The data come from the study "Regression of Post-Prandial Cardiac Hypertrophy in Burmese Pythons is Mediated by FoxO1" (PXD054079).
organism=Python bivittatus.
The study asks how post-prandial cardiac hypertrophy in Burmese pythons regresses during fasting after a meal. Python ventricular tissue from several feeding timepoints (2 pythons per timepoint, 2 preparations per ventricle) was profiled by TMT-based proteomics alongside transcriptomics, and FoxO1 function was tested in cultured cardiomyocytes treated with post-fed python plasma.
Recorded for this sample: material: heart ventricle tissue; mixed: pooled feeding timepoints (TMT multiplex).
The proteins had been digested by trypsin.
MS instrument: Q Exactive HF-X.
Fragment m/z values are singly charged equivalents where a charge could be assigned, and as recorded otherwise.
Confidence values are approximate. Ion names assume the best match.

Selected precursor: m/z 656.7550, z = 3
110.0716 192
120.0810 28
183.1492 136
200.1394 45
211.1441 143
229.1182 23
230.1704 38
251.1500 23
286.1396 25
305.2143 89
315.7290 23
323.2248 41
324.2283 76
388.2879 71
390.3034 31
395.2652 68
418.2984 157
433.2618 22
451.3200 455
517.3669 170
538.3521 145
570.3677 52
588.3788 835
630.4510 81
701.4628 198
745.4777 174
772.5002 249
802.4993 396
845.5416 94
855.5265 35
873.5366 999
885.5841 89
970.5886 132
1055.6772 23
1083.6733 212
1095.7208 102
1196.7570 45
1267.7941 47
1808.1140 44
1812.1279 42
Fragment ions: 451.3200 (y1) | 588.3788 (y2) | 701.4628 (y3) | 772.5002 (y4) | 885.5841 (y5) | 1095.7208 (y7) | 418.2984 (b1) | 517.3669 (b2) | 630.4510 (b3) | 745.4777 (b4) | 802.4993 (b5) | 873.5366 (b6) | 970.5886 (b7) | 1083.6733 (b8) | 1196.7570 (b9) | 1267.7941 (b10) | 570.3677 (y2-H2O) | 855.5265 (b6-H2O) | 390.3034 (a1) | 845.5416 (a6) | 1055.6772 (a8) | 183.1492 (internal PL-CO) | 211.1441 (internal PL) | 229.1182 (internal LD) | 251.1500 (internal IH) | 286.1396 (internal LDG) | 324.2283 (internal PLI) | 395.2652 (internal APLI) | 110.0716 (imm H) | 305.2143 (intact tag)
Rank 1: [TMTpro]-LVLDGAPLIAIHK[TMTpro] (99%)
PTMs: a TMTpro tag on the N-terminus and a TMTpro tag on K13; Backbone bonds with an ion: 12 of 12; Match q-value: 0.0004; Protein: Haloacid dehalogenase-like hydrolase domain-containing protein 2 (HDHD2, A0A9F2WBI9); Position in protein: 63-75